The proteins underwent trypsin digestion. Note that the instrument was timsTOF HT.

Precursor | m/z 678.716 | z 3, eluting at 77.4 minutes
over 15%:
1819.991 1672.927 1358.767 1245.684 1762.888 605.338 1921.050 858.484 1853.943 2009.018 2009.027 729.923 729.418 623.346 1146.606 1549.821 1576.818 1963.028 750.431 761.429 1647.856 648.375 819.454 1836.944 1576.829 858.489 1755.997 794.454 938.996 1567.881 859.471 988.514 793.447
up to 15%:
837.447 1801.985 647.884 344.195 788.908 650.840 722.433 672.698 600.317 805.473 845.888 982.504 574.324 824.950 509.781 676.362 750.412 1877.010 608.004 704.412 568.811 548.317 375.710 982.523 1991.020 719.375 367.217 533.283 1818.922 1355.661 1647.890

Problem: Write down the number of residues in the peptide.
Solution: Peptide length = 17 residues.

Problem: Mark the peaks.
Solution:
509.781	y8^2
1146.606	y9 +Q
1245.684	y10 +V
623.346	y10^2
1358.767	y11 +L
729.418	y12^2 +V
793.447	y13^2 +Q
1672.927	y14 +S
1819.991	y15 +F
1921.050	y16 +T
676.362	b6
1755.997	y15-64
1801.985	y15-18
344.195	b3-18
648.375	a6
672.698	precursor-18^3
729.923	y12^2 isotope

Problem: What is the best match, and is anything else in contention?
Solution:
1. LTFSQVLVQNPKPIM[+15.9949]FR (prob. 99%)

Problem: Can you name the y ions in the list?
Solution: y8, y9, y10, y11, y12, y13, y14, y15 and y16.

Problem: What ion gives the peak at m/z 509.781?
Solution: Peak at m/z 509.781, assigned y8^2: the last 8 residues (NPKPIMFR), charge 2+.

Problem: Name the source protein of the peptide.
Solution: Uncharacterized protein (A0A6M4B796, Pseudomonas phage), residues 123 to 139.